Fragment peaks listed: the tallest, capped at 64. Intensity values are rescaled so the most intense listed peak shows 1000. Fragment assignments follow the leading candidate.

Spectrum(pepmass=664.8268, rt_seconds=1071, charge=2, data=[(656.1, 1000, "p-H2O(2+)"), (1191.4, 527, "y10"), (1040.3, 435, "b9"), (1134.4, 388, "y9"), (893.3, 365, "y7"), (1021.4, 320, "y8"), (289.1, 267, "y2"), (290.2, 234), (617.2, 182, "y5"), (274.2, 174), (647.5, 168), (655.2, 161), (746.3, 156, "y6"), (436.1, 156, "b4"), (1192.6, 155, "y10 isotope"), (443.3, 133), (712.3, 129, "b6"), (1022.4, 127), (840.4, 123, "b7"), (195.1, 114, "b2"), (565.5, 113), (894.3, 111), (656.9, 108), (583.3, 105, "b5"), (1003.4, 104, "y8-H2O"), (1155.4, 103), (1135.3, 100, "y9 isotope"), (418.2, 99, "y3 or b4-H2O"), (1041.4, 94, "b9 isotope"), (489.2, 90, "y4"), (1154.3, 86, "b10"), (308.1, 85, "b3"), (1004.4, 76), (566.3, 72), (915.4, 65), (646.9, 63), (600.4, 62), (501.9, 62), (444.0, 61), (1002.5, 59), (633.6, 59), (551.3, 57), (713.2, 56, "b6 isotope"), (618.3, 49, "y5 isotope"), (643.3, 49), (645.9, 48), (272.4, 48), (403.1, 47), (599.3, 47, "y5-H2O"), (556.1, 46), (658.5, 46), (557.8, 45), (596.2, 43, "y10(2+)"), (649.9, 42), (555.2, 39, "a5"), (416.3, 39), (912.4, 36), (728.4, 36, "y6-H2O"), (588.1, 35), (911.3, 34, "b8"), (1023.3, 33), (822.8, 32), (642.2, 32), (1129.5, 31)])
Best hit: HGLQFEQAENR (prob. 99%)
Mods: none; Formula: C56H85N19O19; Precursor error: +9.1 ppm; Explained intensity: 67%; Backbone bonds with an ion: 10 of 10; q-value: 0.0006; Protein: Ornithine carbamoyltransferase (C8U37_11383, A0A2T5IIQ2); Residues: 318-328; Taxon: Trichococcus patagoniensis; Observed mass: 1327.639 Da

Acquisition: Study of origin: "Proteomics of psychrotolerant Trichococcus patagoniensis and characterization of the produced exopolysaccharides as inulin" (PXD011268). The sample material stems from Trichococcus patagoniensis. Conditions of this sample: strain: DSM 18806T; material: cells; treatment: growth at 0 °C; extract: French press lysate, in-gel tryptic digest; fraction: gel slice c. Enzyme: trypsin. Fragmentation by CID; spectra measured on LTQ Orbitrap. The fragment scans are low resolution (about ±0.5 m/z).